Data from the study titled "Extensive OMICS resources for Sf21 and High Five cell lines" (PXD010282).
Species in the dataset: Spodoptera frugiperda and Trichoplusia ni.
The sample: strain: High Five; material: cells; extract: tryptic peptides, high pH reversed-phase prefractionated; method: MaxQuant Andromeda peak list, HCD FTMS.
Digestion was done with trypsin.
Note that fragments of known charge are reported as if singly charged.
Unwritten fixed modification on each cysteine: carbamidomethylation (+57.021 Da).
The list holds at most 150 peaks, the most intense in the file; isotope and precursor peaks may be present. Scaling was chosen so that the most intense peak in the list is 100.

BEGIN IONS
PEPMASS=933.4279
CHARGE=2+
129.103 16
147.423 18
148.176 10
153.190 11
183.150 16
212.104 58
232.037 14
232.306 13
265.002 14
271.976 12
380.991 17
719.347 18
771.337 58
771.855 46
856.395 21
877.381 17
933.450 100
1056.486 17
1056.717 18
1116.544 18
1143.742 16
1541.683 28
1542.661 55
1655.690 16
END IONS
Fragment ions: 771.337 [y12^2+], 1541.683 [y12], 856.395 [y6], 719.347 [y5], 1056.486 [y8], 183.150 [a2], 1655.690 [y13], 129.103 [y1-H2O]
Possible peptides:
1) LPNPEQMAEHWEQEK (90%)
PTMs: none
Chemical formula: C81H120N22O27S
Monoisotopic mass: 1864.8414 Da
Precursor mass error: -0.1 ppm
Explained intensity: 30%
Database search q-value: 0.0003
Protein: Flavin-containing monooxygenase (LOC113494838, A0A7E5VLR0)
Position in protein: 334-348
Taxon: Trichoplusia ni
Observed mass: 1864.841 Da
Residues whose order the peaks leave open: L1-P2, P4-M7, A8-E9, W11-K15